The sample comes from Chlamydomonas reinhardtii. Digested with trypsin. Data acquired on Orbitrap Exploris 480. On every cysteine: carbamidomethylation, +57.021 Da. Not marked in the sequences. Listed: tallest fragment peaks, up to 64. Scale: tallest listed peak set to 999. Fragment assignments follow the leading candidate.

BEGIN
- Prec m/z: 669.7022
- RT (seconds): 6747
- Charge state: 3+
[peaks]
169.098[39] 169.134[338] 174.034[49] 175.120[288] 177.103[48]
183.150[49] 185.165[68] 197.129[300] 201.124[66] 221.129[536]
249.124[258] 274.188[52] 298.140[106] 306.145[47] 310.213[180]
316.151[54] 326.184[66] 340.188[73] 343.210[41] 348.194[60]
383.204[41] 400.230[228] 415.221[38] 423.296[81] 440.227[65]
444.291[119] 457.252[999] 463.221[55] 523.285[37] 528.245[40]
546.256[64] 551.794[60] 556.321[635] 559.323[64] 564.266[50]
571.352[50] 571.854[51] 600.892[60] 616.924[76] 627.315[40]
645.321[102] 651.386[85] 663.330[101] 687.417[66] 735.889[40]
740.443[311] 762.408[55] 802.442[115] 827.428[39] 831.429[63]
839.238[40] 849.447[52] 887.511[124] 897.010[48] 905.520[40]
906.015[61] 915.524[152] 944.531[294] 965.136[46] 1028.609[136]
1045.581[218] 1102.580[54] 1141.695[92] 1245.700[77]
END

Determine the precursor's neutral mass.
2006.085 Da, from (m/z − 1.00728) × 3.

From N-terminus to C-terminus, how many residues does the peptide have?
Peptide length = 20 residues.

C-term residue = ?
That is arginine (R).

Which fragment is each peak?
175.120 (y1+); 343.210 (y3+); 400.230 (y4+); 457.252 (y5+); 556.321 (y6+); 740.443 (y8+); 887.511 (y9+); 944.531 (y10+); 1045.581 (y11+); 1245.700 (y13+); 249.124 (b2+); 348.194 (b3+); 463.221 (b4+); 564.266 (b5+); 663.330 (b6+); 762.408 (b7+); 849.447 (b8+); 326.184 (y3-NH3+); 383.204 (y4-NH3+); 440.227 (y5-NH3+); 546.256 (b5-H2O+); 645.321 (b6-H2O+); 831.429 (b8-H2O+); 1102.580 (b11-H2O+); 221.129 (a2+); 169.098 (PA internal); 201.124 (TV internal); 298.140 (VDT-H2O internal); 306.145 (TGF internal); 316.151 (VDT internal); 415.221 (VDTV internal)

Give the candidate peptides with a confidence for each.
TFVDTVVSLTGFALVGGPAR - 99%